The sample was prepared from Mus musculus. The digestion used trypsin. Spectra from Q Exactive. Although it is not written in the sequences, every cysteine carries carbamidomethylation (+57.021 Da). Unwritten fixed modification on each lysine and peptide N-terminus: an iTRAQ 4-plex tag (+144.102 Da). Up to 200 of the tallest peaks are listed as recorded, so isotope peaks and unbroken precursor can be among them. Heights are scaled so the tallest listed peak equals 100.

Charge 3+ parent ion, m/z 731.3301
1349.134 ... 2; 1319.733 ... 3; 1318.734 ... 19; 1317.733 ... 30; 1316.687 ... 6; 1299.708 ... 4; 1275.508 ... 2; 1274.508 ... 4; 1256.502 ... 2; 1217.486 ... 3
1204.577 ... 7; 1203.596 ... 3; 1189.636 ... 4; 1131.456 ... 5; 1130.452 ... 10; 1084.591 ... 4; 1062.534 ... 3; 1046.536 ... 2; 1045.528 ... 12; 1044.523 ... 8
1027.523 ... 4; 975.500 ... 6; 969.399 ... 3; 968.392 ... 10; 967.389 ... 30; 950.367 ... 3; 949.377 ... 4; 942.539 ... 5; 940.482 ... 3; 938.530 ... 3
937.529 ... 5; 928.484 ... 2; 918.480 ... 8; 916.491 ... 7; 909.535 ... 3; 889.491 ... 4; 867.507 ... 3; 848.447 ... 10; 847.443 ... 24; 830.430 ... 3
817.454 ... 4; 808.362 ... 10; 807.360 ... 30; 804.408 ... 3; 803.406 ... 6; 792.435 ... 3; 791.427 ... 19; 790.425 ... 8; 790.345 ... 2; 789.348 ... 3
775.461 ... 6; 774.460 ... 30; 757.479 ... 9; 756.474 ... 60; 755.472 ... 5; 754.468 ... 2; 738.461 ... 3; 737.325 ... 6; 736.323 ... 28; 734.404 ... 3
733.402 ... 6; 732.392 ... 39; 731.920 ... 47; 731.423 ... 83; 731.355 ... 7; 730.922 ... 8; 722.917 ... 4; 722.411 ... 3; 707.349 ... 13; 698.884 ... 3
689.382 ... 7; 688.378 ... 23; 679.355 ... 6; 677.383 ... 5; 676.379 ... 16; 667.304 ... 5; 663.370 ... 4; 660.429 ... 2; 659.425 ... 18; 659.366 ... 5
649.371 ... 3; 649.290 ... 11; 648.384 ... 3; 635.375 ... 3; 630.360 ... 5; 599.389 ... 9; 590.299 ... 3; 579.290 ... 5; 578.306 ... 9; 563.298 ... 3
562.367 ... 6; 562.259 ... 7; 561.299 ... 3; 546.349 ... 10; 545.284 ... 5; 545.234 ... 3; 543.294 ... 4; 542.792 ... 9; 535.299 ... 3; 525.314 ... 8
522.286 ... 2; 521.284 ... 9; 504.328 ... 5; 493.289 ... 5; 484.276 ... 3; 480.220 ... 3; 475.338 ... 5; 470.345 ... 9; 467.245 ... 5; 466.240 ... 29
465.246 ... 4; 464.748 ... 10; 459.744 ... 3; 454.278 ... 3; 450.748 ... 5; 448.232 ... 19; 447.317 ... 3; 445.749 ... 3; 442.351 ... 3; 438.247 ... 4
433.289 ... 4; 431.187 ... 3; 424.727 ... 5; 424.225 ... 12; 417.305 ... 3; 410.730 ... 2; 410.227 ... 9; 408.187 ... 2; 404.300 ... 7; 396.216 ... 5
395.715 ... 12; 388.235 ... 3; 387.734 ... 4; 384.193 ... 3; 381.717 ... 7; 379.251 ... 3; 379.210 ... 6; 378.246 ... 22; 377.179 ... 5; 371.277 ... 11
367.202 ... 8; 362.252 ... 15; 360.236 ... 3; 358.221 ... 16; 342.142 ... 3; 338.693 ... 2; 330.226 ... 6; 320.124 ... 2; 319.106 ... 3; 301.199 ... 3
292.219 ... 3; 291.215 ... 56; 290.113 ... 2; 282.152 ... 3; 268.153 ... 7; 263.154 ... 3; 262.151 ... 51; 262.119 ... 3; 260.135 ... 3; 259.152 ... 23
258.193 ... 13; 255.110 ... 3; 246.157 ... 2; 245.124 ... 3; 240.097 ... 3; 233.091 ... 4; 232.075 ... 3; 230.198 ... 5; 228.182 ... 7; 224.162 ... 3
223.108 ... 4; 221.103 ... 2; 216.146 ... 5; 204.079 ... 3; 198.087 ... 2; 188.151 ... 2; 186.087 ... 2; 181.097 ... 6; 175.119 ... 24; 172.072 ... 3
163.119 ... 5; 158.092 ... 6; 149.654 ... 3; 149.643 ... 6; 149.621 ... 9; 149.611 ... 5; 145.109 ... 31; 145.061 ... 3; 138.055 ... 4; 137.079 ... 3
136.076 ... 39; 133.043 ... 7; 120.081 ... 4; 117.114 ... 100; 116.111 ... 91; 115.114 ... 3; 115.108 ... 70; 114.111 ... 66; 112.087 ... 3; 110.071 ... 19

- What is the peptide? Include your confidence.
  AYSPLGGGAGSYCASSNADSR (99%)

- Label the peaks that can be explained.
  112.087: Imm-R-NH3
114.111: reporter
115.108: reporter
115.114: reporter
116.111: reporter
117.114: reporter
133.043: Imm-C(cam)
136.076: Imm-Y
137.079: Imm-Y isotope
145.109: intact tag
158.092: y1-NH3
172.072: GGG internal
175.119: y1
186.087: GGA internal
188.151: a1
216.146: b1
245.124: y2-NH3
262.151: y2
263.154: y2 isotope
319.106: CAS internal
377.179: y3
379.210: b2
431.187: y4-NH3
438.247: a3
448.232: b3-H2O
466.240: b3
467.245: b3 isotope
535.299: a4
545.234: y5-NH3
545.284: b4-H2O
562.259: y5
563.298: b4
648.384: a5
649.290: y6
676.379: b5
677.383: b5 isotope
736.323: y7
737.325: y7 isotope
789.348: y8-H2O
790.345: y8-H2O isotope
790.425: b7
807.360: y8
808.362: y8 isotope
847.443: b8
848.447: b8 isotope
918.480: b9
949.377: y9-H2O
950.367: y9-NH3
967.389: y9
968.392: y9 isotope
969.399: y9 2nd isotope
975.500: b10
1044.523: b11-H2O
1062.534: b11
1130.452: y10
1131.456: y10 isotope
1217.486: y11
1256.502: y12-H2O
1274.508: y12
1275.508: y12 isotope

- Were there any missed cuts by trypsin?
  None present.